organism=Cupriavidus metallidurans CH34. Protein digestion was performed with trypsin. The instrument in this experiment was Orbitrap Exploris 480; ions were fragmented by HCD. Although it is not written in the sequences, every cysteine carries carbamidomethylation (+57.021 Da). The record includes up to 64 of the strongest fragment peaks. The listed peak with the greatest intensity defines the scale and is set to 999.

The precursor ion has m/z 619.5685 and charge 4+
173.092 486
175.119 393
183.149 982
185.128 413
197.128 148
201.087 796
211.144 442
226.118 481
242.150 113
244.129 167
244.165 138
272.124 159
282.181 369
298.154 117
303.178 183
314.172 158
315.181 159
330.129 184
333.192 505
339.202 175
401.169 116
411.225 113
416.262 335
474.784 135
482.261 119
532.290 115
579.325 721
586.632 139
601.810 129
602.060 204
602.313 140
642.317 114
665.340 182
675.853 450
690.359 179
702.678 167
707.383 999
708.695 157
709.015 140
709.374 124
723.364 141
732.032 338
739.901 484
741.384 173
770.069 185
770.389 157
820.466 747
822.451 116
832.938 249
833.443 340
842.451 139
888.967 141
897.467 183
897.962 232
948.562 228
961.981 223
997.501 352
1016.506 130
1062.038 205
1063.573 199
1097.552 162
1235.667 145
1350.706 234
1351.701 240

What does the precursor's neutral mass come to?
2474.245 Da; that is (m/z − 1.00728) times 4.

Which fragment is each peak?
175.119 is y1 +R; 303.178 is y2 +Q; 416.262 is y3 +L; 579.325 is y4 +Y; 707.383 is y5 +Q; 820.466 is y6 +L; 948.562 is y7 +K; 474.784 is y7^2; 1235.667 is y10 +ATD; 1350.706 is y11 +D; 675.853 is y11^2; 739.901 is y12^2 +K; 832.938 is y13^2 +W; 897.467 is y14^2 +E; 961.981 is y15^2 +E; 997.501 is y16^2 +A; 665.340 is y16^3; 1097.552 is y18^2 +AE; 732.032 is y18^3; 601.810 is y20^4 +PL; 282.181 is b3 +APL; 482.261 is b5 +AE; 690.359 is y5-NH3; 173.092 is internal-AT; 183.149 is internal-PL-CO; 185.128 is internal-LA; 201.087 is internal-AE; 211.144 is internal-PL; 242.150 is internal-LQ; 244.129 is internal-KD; 272.124 is internal-AEA; 314.172 is internal-LAE; 315.181 is internal-WK; 330.129 is internal-EAE; 401.169 is internal-AEAE; 411.225 is internal-PLAE; 602.060 is y20^4+i; 602.313 is y20^4+2i; 833.443 is y13^2+i; 897.962 is y14^2+i; 1351.701 is y11+i

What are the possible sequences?
  APLAEAEEWKDATDKLQYLQR: 0.99